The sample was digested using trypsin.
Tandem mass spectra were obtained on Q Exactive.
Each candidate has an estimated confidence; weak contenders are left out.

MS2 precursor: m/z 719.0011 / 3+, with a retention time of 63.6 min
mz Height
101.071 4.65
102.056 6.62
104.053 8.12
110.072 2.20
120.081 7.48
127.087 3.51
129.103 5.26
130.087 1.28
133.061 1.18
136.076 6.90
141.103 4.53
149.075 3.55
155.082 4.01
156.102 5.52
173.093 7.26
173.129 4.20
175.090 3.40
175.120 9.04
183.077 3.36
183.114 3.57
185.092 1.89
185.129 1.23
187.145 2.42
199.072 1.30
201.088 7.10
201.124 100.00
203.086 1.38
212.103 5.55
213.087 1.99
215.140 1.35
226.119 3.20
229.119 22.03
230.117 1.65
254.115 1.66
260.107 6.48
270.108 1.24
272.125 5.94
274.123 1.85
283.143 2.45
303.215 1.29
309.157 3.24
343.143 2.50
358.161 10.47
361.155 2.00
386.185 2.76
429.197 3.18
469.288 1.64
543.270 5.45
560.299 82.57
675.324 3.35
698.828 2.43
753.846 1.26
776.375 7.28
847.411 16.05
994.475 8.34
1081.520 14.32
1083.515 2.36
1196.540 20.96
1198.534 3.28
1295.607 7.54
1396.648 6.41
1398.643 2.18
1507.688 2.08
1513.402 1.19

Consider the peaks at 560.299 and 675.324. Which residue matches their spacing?
A residue mass of 115.027, that of aspartate (D), matches the observed gap of 115.025.

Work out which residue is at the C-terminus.
Arginine (R)

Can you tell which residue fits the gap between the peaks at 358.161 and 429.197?
Between the peaks lies a gap of 71.036, matching alanine (A), for which the residue mass is 71.037.

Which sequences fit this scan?
DIEAAMQTVDSFATDPC[Carbamidomethyl]KR - confident

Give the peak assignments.
m/z 101.071: Imm-Q
m/z 102.056: Imm-E
m/z 104.053: Imm-M
m/z 120.081: Imm-F
m/z 155.082: internal AT-H2O
m/z 173.093: internal AT
m/z 175.090: internal AM-CO
m/z 175.120: y1
m/z 183.077: internal EA-H2O
m/z 185.092: internal DP-CO
m/z 201.088: internal EA
m/z 201.124: a2
m/z 203.086: internal AM
m/z 213.087: internal DP
m/z 229.119: b2
m/z 254.115: internal EAA-H2O
m/z 260.107: internal MQ
m/z 272.125: internal EAA
m/z 274.123: internal AAM
m/z 303.215: y2
m/z 343.143: internal MQT-H2O
m/z 358.161: b3
m/z 361.155: internal MQT
m/z 386.185: internal PC[Carbamidomethyl]K
m/z 429.197: b4
m/z 543.270: y4-NH3
m/z 560.299: y4
m/z 675.324: y5
m/z 698.828: y12++
m/z 753.846: y13-H2O++
m/z 776.375: y6
m/z 847.411: y7
m/z 994.475: y8
m/z 1081.520: y9
m/z 1196.540: y10
m/z 1295.607: y11
m/z 1396.648: y12
m/z 1507.688: y13-NH3